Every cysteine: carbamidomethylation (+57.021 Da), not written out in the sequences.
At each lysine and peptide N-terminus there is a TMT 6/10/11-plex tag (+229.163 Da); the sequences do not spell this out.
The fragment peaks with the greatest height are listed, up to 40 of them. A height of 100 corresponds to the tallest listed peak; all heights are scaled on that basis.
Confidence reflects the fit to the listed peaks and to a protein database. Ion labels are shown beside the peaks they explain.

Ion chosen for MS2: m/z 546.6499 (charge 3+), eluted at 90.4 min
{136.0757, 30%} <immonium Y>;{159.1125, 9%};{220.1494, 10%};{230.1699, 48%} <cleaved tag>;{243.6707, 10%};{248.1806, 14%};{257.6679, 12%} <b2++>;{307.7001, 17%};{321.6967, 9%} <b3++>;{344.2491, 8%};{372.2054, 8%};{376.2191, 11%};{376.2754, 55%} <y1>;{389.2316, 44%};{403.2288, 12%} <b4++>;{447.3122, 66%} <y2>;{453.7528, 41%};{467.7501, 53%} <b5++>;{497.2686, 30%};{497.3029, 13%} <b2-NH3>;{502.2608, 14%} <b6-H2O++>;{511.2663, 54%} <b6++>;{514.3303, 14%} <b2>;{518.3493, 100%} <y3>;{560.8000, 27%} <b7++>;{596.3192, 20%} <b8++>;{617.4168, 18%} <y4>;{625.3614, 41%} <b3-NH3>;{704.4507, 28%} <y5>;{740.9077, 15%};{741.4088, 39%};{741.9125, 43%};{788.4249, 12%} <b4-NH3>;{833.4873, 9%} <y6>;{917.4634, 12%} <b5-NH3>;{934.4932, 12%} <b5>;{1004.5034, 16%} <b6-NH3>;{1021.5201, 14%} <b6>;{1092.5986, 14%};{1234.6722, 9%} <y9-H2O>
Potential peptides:
#1 RQQYESVAAK - near certain
Mods: only the fixed ones; Formula: C66[13C]8H122N18[15N]2O21; Calculated mass: 1636.9302 Da; Error: -1.5 ppm; Bonds covered: 8 of 9; Organism: Homo sapiens; Neutral mass: 1636.928 Da; Peptide ends: one end was not made by the enzyme; Residues the ladder does not order: R1-Q2

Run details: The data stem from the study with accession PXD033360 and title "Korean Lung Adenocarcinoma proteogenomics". Sample species: Homo sapiens. Sample details: material: lung tissue; clinical group: never-smoker lung adenocarcinoma without EGFR or ALK alteration; extract: tryptic peptides, high-pH reversed-phase fraction, global proteome; fraction: 14. Enzyme used for proteolysis: trypsin. Mass spectrometer Q Exactive, fragmentation HCD.